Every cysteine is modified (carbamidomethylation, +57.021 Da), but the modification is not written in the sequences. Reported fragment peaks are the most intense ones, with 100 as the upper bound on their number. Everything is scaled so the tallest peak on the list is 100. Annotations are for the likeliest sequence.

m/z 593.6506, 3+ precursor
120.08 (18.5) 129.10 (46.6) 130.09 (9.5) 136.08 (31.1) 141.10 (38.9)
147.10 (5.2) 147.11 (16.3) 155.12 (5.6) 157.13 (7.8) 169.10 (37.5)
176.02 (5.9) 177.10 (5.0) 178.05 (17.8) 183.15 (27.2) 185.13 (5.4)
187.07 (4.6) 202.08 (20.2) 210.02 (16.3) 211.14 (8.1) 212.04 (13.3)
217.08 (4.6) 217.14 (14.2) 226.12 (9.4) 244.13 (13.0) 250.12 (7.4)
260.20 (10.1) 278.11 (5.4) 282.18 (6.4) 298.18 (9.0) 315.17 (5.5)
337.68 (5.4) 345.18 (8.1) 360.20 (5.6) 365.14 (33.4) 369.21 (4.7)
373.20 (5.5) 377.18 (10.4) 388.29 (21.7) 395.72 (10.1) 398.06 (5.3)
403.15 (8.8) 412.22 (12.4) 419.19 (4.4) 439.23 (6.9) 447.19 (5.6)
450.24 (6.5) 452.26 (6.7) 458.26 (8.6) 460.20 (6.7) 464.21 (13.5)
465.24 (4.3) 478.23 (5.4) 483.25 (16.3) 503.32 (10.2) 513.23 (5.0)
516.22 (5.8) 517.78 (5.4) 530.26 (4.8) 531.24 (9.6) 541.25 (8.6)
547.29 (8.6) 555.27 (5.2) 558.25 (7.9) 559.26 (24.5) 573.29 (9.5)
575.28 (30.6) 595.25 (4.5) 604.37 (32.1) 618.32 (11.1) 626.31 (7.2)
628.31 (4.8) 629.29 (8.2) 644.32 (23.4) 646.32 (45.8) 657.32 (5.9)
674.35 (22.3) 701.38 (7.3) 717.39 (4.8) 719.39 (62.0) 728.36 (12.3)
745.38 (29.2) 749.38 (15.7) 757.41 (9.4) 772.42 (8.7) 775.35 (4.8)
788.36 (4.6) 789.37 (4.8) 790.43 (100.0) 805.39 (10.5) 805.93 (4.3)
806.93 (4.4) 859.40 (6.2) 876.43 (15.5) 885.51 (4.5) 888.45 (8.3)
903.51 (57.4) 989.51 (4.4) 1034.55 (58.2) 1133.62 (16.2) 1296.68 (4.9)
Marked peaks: 147.11 y1 +K | 260.20 y2 +I | 388.29 y3 +K | 503.32 y4 +D | 604.37 y5 +T | 719.39 y6 +D | 360.20 y6²⁺ | 790.43 y7 +A | 395.72 y7²⁺ | 903.51 y8 +L | 452.26 y8²⁺ | 1034.55 y9 +M | 517.78 y9²⁺ | 1133.62 y10 +V | 1296.68 y11 +Y | 749.38 y13²⁺ +SN | 805.93 y14²⁺ +I | 169.10 b2 +AP | 282.18 b3 +I | 369.21 b4 +S | 483.25 b5 +N | 646.32 b6 +Y | 745.38 b7 +V | 876.43 b8 +M | 989.51 b9 +L | 129.10 y1-H2O | 130.09 y1-NH3 | 701.38 y6-H2O | 772.42 y7-H2O | 885.51 y8-H2O | 465.24 b5-H2O | 628.31 b6-H2O | 629.29 b6-NH3 | 728.36 b7-NH3 | 859.40 b8-NH3 | 141.10 a2 | 618.32 a6 | 717.39 a7 | 157.13 int(LA-CO) | 183.15 int(PI-CO) | 185.13 int(LA) | 187.07 int(AD) | 202.08 int(SN) | 211.14 int(PI) | 217.08 int(DT) | 244.13 int(DK) | 250.12 int(NY-CO) | 278.11 int(NY) | 298.18 int(PIS) | 315.17 int(ISN) | 345.18 int(TDK) | 365.14 int(SNY) | 377.18 int(NYV) | 403.15 int(ADTD) | 412.22 int(PISN) | 458.26 int(TDKI) | 460.20 int(DTDK) | 464.21 int(SNYV) | 478.23 int(ISNY) | 575.28 int(PISNY) | 674.35 int(PISNYV) | 136.08 imm(Y)
Proposed peptide: APISNYVMLADTDKIK
Confidence in the match: 0.95
Modifications: none
Formula: C79H131N19O25S
Calculated mass: 1777.9284 Da
Backbone bonds with an ion: 14 of 15
Protein match: Endoribonuclease Dicer (Dicer1, Q8R418)
Precursor neutral mass: 1777.930 Da
Order taken from the database: A1-P2

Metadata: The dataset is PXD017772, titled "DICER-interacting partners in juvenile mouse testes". Origin (species): Mus musculus. Sample details: material: testis lysate; time: 17-18 days postpartum; treatment: anti-DICER immunoprecipitation; extract: immunoprecipitate, on-bead trypsin digest. The digesting enzyme was trypsin. The spectra come from Q Exactive HF-X, and fragmentation was by HCD.